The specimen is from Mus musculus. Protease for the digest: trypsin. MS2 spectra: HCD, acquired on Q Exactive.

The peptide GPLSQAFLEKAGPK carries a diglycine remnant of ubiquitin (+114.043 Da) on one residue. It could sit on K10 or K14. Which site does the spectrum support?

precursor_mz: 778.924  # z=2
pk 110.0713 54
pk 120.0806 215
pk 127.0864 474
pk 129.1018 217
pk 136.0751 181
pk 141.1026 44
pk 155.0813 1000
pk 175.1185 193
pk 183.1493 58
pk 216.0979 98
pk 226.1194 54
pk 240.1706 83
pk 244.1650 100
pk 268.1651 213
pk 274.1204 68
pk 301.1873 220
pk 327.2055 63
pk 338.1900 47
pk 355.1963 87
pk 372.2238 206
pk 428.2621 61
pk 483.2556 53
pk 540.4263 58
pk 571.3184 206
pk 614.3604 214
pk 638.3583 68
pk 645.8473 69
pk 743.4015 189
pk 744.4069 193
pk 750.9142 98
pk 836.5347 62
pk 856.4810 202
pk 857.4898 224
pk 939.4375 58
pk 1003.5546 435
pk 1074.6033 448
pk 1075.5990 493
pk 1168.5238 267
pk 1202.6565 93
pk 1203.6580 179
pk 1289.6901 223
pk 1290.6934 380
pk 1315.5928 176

Take y2 at 244.1650, y3 at 301.1873 and y4 at 372.2238: this evidence fits K10 and not K14. The modified site is K10, giving GPLSQAFLEK[GG]AGPK.

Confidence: almost certain, 99%
Peaks accounted for:
  244.1650 y2
  301.1873 y3
  372.2238 y4
  614.3604 y5
  743.4015 y6
  856.4810 y7
  1003.5546 y8
  1074.6033 y9
  1202.6565 y10
  1289.6901 y11
  155.0813 b2
  268.1651 b3
  355.1963 b4
  483.2556 b5
  129.1018 y1-H2O
  127.0864 a2
  240.1706 a3
  216.0979 int(SQ)
  226.1194 int(AGP)
  120.0806 imm F
  1075.5990 y9 13C